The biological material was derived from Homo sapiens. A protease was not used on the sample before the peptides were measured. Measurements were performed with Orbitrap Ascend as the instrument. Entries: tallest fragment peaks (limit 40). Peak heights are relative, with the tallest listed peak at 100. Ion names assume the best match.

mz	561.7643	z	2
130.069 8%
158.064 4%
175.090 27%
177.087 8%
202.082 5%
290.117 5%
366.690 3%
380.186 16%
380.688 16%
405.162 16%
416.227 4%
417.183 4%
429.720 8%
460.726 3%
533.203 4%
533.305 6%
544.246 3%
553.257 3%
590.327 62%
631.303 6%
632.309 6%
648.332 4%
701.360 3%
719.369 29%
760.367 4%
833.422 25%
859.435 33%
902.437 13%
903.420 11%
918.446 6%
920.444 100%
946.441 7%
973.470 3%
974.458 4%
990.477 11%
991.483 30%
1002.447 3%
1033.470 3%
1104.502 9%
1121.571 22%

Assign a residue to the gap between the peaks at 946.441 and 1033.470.
The gap equals 87.029 and corresponds to serine (S), which has a residue mass of 87.032.

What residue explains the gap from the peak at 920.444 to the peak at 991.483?
They sit 71.039 apart, and that matches alanine (A) (residue mass 71.037).

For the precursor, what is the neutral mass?
Evaluating 2 × (m/z − 1.00728) gives 1121.514 Da.

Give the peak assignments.
| m/z | ion |
|---|---|
| 177.087 | y_2+ |
| 533.305 | y_5+ |
| 590.327 | y_6+ |
| 719.369 | y_7+ |
| 920.444 | y_9+ |
| 460.726 | y_9++ |
| 991.483 | y_10+ |
| 290.117 | b_3+ |
| 533.203 | b_5+ |
| 417.183 | b_8++ |
| 946.441 | b_9+ |
| 1033.470 | b_10+ |
| 701.360 | y_7-H2O+ |
| 902.437 | y_9-H2O+ |
| 903.420 | y_9-NH3+ |
| 973.470 | y_10-H2O+ |
| 974.458 | y_10-NH3+ |
| 175.090 | a_2+ |
| 918.446 | a_9+ |
| 553.257 | precursor-NH3++ |
| 202.082 | SN internal |

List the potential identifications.
MASNEGSRISA (almost certain, 99%)

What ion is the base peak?
At m/z 920.444 the ion is y_9+, which denotes the last 9 residues (SNEGSRISA), charge 1+.